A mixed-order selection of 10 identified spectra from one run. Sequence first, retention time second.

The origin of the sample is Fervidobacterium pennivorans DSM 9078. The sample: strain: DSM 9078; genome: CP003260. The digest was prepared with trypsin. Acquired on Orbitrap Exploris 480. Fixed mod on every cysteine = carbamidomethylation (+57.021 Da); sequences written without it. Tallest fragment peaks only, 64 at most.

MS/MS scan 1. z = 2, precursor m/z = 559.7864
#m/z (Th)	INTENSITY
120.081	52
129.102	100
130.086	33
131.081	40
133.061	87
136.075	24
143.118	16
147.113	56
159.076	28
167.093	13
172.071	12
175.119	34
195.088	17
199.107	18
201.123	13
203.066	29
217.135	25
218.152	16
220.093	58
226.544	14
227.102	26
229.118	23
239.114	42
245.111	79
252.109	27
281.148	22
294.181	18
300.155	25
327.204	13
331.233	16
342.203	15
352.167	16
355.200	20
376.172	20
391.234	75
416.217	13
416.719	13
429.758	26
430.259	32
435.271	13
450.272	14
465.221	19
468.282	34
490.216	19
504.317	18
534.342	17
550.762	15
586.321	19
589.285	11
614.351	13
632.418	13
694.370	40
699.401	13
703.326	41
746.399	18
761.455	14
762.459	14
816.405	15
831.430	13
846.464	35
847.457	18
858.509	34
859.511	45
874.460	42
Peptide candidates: {"SALDKAIAESN": "99%"}
Annotation:
ion	m/z
y1+	133.061
y2+	220.093
b2+	159.076
b6+	586.321
b7+	699.401
y2-NH3+	203.066
a2+	131.081
Eluted at 35.5 min

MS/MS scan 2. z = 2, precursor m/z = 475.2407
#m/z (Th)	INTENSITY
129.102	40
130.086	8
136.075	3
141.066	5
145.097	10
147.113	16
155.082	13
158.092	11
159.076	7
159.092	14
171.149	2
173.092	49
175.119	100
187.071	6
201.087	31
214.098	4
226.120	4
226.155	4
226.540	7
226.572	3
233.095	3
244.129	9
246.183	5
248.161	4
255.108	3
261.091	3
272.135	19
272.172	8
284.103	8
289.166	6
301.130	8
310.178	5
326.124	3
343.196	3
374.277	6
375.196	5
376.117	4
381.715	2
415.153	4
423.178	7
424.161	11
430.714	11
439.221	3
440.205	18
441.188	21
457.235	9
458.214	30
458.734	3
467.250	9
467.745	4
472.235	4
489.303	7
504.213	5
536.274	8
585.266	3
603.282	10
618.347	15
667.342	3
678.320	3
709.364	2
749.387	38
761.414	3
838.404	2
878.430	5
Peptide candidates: {"AEMEDKVK": "90%"}
Annotation:
ion	m/z
y1+	147.113
y2+	246.183
y3+	374.277
y4+	489.303
y5+	618.347
y6+	749.387
y6++	375.196
y7+	878.430
b2+	201.087
y1-H2O+	129.102
y1-NH3+	130.086
y7-H2O++	430.714
a2+	173.092
internal DKV	343.196
internal MED	376.117
internal MEDK	504.213
Eluted at 14.3 min

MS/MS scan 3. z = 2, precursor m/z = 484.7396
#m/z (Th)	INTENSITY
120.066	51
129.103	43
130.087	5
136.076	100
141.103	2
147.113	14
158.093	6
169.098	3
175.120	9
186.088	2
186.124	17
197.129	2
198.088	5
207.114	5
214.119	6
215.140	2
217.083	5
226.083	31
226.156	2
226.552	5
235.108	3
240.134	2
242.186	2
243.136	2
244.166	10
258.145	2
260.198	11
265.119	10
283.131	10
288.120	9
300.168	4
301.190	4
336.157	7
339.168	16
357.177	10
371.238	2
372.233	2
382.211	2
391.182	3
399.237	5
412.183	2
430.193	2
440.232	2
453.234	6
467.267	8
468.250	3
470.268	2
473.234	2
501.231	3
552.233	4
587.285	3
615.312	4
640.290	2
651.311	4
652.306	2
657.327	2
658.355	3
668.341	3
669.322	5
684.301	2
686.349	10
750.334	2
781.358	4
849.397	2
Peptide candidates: {"GKNVSEAYT": "99%"}
Annotation:
ion	m/z
y1+	120.066
y2+	283.131
b2+	186.124
b3+	300.168
b4+	399.237
b6+	615.312
b7+	686.349
y2-H2O+	265.119
y3-H2O+	336.157
y5-H2O+	552.233
b2-NH3+	169.098
b4-NH3+	382.211
b7-H2O+	668.341
a7+	658.355
internal AY-CO	207.114
internal NV	214.119
internal SE	217.083
internal AY	235.108
internal SEA	288.120
internal NVSE	430.193
immonium Y	136.076
Eluted at 18.5 min

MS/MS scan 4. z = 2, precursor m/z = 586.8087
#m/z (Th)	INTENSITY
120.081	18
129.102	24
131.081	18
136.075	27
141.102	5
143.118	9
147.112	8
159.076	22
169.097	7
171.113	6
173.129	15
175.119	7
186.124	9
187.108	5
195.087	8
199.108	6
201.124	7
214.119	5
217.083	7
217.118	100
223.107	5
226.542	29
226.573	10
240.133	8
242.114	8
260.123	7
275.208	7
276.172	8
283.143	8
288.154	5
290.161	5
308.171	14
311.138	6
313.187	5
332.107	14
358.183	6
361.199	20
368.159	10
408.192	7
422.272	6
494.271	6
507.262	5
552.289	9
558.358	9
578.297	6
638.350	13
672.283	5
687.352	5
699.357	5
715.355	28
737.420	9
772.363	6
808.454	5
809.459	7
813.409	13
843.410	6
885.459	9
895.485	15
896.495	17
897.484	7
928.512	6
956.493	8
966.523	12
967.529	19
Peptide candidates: {"HGIPFYVAAPT": "99%"}
Annotation:
ion	m/z
y2+	217.118
y3+	288.154
b2+	195.087
b3+	308.171
b5+	552.289
b6+	715.355
b6++	358.183
b8+	885.459
b9+	956.493
y2-H2O+	199.108
b3-H2O+	290.161
parent-NH3++	578.297
internal AAP	240.133
internal PFY	408.192
internal PFYV	507.262
immonium F	120.081
immonium Y	136.075
Eluted at 67.6 min

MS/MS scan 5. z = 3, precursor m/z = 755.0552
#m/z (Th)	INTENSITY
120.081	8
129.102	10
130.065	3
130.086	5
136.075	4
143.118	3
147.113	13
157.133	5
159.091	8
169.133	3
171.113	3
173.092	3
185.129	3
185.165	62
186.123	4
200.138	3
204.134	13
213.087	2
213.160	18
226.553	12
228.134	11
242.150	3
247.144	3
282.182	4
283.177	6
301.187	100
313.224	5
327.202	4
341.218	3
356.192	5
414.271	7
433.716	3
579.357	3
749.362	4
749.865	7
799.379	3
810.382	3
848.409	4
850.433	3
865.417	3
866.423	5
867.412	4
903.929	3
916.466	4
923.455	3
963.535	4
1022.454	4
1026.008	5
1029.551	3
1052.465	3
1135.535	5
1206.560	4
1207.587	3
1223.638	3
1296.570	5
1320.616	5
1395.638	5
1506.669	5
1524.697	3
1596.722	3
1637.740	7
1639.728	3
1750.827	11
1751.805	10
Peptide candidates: {"VLGGLQVDEEGHLANWMIPGK": "99%"}
Annotation:
ion	m/z
y1+	147.113
y2+	204.134
y3+	301.187
y4+	414.271
y8+	916.466
y9+	1029.551
y11+	1223.638
y15++	848.409
y19++	1026.008
b2+	213.160
b4+	327.202
y1-H2O+	129.102
y1-NH3+	130.086
y2-H2O+	186.123
y3-H2O+	283.177
y16-NH3++	903.929
a2+	185.165
internal LG-CO	143.118
internal LA-CO	157.133
internal LG	171.113
internal LA	185.129
internal QV-CO	200.138
internal QV	228.134
internal LQ	242.150
internal LQV	341.218
internal GGLQ	356.192
immonium W	159.091
Eluted at 82.7 min

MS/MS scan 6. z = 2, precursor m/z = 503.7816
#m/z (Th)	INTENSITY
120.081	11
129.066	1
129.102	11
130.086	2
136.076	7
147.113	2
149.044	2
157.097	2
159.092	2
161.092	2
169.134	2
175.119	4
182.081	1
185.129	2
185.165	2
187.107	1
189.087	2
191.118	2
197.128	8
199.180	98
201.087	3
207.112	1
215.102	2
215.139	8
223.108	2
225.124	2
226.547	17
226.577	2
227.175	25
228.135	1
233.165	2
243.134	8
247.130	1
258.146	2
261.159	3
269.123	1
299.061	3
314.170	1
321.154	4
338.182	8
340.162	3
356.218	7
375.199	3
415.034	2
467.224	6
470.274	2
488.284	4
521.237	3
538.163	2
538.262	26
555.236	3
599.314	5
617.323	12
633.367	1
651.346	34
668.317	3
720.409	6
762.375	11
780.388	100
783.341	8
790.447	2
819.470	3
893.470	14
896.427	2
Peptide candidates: {"LIEIAERY": "99%"}
Annotation:
ion	m/z
y1+	182.081
y2+	338.182
y3+	467.224
y4+	538.262
y5+	651.346
y6+	780.388
y7+	893.470
b2+	227.175
b3+	356.218
y2-NH3+	321.154
y4-NH3+	521.237
y6-H2O+	762.375
a2+	199.180
internal IA	185.129
internal AE	201.087
internal IE-CO	215.139
internal IE-H2O	225.124
internal IE	243.134
internal EIA	314.170
internal IAER	470.274
immonium Y	136.076
Eluted at 55.6 min

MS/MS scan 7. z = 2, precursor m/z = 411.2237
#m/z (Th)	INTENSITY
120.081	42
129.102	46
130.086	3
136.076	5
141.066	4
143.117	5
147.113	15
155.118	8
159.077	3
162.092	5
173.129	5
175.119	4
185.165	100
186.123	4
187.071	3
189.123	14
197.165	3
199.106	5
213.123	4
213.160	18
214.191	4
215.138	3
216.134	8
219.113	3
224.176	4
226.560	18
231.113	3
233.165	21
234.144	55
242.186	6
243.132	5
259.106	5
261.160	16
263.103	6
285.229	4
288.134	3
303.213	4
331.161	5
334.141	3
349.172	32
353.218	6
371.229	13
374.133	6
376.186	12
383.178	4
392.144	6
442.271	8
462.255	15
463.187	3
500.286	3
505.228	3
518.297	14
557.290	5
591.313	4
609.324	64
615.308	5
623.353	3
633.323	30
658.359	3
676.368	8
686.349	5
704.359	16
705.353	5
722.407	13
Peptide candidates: {"KLEFDAV": "95%"}
Annotation:
ion	m/z
y2+	189.123
b2+	242.186
b3+	371.229
b4+	518.297
b5+	633.323
b6+	704.359
b2-H2O+	224.176
b3-H2O+	353.218
b4-H2O+	500.286
b5-H2O+	615.308
b6-H2O+	686.349
a2+	214.191
a6+	676.368
internal FDA	334.141
internal EFD-H2O	374.133
internal EFD	392.144
internal LEFD	505.228
immonium F	120.081
Eluted at 52.8 min

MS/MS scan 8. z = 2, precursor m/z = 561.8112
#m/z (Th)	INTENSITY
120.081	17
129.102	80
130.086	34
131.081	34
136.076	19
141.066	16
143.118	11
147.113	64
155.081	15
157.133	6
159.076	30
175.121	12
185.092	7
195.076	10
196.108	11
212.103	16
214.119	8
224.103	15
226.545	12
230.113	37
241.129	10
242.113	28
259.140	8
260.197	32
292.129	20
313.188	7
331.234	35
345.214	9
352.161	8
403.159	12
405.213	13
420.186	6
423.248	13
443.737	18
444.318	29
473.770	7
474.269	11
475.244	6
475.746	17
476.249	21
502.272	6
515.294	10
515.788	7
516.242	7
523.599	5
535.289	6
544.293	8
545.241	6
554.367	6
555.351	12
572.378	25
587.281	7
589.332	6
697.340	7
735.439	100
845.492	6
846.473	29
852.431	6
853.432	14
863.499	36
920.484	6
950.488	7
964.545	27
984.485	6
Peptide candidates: {"GTTQYQLALK": "99%"}
Annotation:
ion	m/z
y1+	147.113
y2+	260.197
y3+	331.234
y4+	444.318
y5+	572.378
y6+	735.439
y7+	863.499
y8+	964.545
b2+	159.076
y1-H2O+	129.102
y1-NH3+	130.086
y5-NH3+	555.351
y7-NH3+	846.473
y8-H2O++	473.770
b2-H2O+	141.066
b3-H2O+	242.113
a2+	131.081
internal TQ-H2O	212.103
internal TQ	230.113
internal QY	292.129
internal QLA	313.188
internal YQL	405.213
internal QYQ	420.186
internal YQLA	476.249
immonium Y	136.076
Eluted at 43.7 min

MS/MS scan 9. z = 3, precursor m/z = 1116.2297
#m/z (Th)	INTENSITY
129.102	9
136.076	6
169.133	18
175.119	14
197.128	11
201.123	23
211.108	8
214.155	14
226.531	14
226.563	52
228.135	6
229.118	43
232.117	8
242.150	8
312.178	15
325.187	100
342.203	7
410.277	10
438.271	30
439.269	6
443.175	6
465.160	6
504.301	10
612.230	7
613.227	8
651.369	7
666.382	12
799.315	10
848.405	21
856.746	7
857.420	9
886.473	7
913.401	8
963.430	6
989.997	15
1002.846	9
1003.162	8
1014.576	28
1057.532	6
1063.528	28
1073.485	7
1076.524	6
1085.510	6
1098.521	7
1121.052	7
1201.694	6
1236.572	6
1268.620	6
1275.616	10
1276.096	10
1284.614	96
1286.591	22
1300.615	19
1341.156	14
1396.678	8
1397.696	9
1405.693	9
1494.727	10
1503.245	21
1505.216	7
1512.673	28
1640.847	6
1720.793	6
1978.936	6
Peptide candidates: {"EVIPVQIPTEDFPIQKPDHSIDYLMEHR": "99%"}
Annotation:
ion	m/z
y1+	175.119
y2+	312.178
y6+	848.405
y7+	963.430
y8+	1076.524
y10+	1300.615
y16++	989.997
y17++	1063.528
y18++	1121.052
y21++	1284.614
y22++	1341.156
y25++	1503.245
b2+	229.118
b3+	342.203
b6+	666.382
y21-H2O++	1275.616
y21-NH3++	1276.096
y23-NH3++	1396.678
y25-NH3++	1494.727
b2-H2O+	211.108
a2+	201.123
internal PV-CO	169.133
internal PV	197.128
internal QI-CO	214.155
internal VQ	228.135
internal QI	242.150
internal PVQ	325.187
internal IPVQ	438.271
internal PTED	443.175
immonium Y	136.076
Eluted at 85.1 min

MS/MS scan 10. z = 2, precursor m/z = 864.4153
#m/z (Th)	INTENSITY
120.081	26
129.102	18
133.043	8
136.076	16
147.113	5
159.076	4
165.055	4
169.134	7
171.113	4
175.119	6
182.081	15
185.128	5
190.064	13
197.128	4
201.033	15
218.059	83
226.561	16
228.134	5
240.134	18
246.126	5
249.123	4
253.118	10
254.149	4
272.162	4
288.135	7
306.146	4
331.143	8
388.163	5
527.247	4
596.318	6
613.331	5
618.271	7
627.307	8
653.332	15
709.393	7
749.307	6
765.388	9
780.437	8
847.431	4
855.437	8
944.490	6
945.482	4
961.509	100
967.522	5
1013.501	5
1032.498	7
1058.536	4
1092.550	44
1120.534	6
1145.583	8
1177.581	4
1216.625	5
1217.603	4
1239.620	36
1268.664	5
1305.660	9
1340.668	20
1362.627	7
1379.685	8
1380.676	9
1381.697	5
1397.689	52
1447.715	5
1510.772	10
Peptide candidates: {"GCIGTFMPVRENLAY": "99%"}
Annotation:
ion	m/z
y1+	182.081
y2+	253.118
y6+	765.388
y8+	961.509
y9+	1092.550
y10+	1239.620
y11+	1340.668
y12+	1397.689
y13+	1510.772
b2+	218.059
b3+	331.143
b4+	388.163
b12+	1362.627
y7-NH3+	847.431
y8-NH3+	944.490
y12-H2O+	1379.685
b6-H2O+	618.271
b7-H2O+	749.307
a2+	190.064
internal GT	159.076
internal PV-CO	169.134
internal IG	171.113
internal LA	185.128
internal PV	197.128
internal NL	228.134
internal TF	249.123
internal IGT-H2O	254.149
internal IGT	272.162
internal GTF-H2O	288.135
internal GTF	306.146
internal PVREN	596.318
immonium F	120.081
immonium C(cam)	133.043
immonium Y	136.076
Eluted at 78.7 min